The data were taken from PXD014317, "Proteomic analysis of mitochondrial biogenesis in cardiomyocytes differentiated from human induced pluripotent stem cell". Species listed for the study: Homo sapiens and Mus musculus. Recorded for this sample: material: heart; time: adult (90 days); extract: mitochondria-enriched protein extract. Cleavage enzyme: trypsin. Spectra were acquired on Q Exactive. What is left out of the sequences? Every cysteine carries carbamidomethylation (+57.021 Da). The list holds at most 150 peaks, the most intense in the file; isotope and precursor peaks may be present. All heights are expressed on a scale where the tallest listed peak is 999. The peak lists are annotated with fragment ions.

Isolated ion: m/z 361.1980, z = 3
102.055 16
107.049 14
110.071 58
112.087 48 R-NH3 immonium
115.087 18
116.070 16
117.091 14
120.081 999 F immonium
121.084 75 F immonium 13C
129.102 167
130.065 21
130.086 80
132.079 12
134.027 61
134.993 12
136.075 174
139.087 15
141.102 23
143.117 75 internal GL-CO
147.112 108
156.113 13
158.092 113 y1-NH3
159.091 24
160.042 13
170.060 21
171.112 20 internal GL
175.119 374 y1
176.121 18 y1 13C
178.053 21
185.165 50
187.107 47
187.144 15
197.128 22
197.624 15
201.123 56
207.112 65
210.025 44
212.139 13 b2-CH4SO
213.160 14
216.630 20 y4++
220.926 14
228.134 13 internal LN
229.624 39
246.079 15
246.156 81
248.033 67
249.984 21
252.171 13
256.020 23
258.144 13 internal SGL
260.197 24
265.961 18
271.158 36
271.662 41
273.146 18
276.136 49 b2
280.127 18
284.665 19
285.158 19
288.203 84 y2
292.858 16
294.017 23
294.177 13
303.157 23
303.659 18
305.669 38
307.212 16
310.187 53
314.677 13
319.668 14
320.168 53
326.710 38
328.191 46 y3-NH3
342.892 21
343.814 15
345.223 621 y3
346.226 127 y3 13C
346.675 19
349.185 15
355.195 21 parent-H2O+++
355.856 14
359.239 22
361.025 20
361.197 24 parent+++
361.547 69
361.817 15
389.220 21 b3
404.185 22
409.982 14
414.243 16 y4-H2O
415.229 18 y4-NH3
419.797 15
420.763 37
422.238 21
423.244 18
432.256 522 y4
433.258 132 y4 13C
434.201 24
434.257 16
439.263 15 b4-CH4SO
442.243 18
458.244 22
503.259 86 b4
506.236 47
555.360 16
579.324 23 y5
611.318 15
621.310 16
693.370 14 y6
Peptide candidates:
1. M[Oxidation]KLNFSGLR | 99%
Modifications: oxidation on M1 | Chemical formula: C47H80N14O13S | Calculated monoisotopic mass: 1080.5750 Da | Intensity explained: 59% | Cleavages seen: 7 of 8 | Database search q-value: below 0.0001 | Protein match: Carbonyl reductase [NADPH] 2 (Cbr2, P08074) | Protein's organism: Mus musculus